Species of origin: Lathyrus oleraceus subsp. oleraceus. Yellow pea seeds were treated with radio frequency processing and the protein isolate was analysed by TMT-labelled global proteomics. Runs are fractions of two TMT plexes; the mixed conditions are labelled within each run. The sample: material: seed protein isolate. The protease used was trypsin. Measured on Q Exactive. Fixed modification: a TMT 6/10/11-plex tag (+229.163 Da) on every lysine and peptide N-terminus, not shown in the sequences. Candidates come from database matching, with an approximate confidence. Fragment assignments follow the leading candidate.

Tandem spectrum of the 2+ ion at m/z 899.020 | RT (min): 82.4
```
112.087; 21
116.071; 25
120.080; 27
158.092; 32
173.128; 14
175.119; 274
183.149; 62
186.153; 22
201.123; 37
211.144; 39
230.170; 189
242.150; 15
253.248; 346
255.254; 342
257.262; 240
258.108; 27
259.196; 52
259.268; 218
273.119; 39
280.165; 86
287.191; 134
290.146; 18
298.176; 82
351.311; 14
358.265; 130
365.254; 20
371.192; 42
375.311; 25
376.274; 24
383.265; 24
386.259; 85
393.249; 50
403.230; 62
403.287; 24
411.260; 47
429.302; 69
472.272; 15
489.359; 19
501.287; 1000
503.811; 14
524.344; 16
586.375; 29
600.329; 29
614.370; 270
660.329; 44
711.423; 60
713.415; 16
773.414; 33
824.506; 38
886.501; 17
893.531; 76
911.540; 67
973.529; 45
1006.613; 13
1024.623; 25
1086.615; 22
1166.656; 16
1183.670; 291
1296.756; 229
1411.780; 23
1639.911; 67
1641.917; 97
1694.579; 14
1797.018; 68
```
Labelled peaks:
175.119 y1 +R
290.146 y2 +D
403.230 y3 +I
660.329 y6 +GAE
773.414 y7 +L
886.501 y8 +I
973.529 y9 +S
1086.615 y10 +I
1183.670 y11 +P
1296.756 y12 +I
1411.780 y13 +D
287.191 b1 +G
386.259 b2 +V
501.287 b3 +D
614.370 b4 +I
711.423 b5 +P
824.506 b6 +I
911.540 b7 +S
1024.623 b8 +I
158.092 y1-NH3
273.119 y2-NH3
893.531 b7-H2O
1006.613 b8-H2O
259.196 a1
358.265 a2
586.375 a4
173.128 internal IS-CO
183.149 internal IP-CO
201.123 internal IS
211.144 internal IP
242.150 internal LGA
258.108 internal GAE
280.165 internal PIS-H2O
298.176 internal PIS
371.192 internal LGAE
411.260 internal IPIS
524.344 internal PISIL
112.087 R-NH3 immonium
230.170 tag ion
Putative peptide: GVDIPISILGAEIDR (prob. 0.99)
Backbone bonds with an ion: 12 of 14
Protein match: Dienelactone hydrolase domain-containing protein (KIW84_041101, A0A9D4XAN3)
Residues: 160-174
Organism: Pisum sativum
Measured neutral mass: 1796.025 Da
Order not fixed by the main ion series: G10-E12